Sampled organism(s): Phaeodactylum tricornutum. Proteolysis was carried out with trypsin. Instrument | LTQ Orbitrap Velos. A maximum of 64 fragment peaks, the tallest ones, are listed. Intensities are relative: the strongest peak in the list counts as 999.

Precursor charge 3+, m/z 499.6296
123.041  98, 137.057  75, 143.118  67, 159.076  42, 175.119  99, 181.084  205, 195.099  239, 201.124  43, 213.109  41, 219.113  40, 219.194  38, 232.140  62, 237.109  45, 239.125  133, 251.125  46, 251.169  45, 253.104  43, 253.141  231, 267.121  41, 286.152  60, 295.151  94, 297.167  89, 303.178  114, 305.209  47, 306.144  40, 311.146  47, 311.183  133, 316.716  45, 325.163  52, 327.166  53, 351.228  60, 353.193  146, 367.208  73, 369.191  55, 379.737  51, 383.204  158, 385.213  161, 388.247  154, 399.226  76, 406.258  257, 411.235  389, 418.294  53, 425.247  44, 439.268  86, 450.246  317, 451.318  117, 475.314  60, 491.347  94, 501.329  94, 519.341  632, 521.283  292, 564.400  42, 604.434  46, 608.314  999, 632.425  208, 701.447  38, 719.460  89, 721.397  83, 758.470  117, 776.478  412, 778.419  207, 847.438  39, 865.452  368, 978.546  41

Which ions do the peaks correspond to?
[(159.076, "int. SA"), (175.119, "y1"), (201.124, "int. LS"), (219.113, "int. AF"), (232.140, "y2"), (286.152, "y3-17"), (303.178, "y3"), (306.144, "int. SAF"), (406.258, "b1"), (450.246, "y4"), (491.347, "a2"), (501.329, "b2-18"), (519.341, "b2"), (521.283, "y5"), (604.434, "a3"), (608.314, "y6"), (632.425, "b3"), (701.447, "b4-18"), (719.460, "b4"), (721.397, "y7"), (758.470, "b5-18"), (776.478, "b5"), (778.419, "y8"), (847.438, "y9-18"), (865.452, "y9"), (978.546, "y10")]

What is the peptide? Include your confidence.
(+304.21)-TLLSGISAFAGR
Probability correct: 0.99
Competing matches: none

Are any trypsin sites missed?
No.

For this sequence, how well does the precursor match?
A theoretical m/z of 499.6295 puts the error at +0.3 ppm.

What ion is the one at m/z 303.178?
The identity of the m/z 303.178 peak is y3: the last 3 residues (AGR), charge 1+.

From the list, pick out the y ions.
y1, y2, y3, y4, y5, y6, y7, y8, y9 and y10.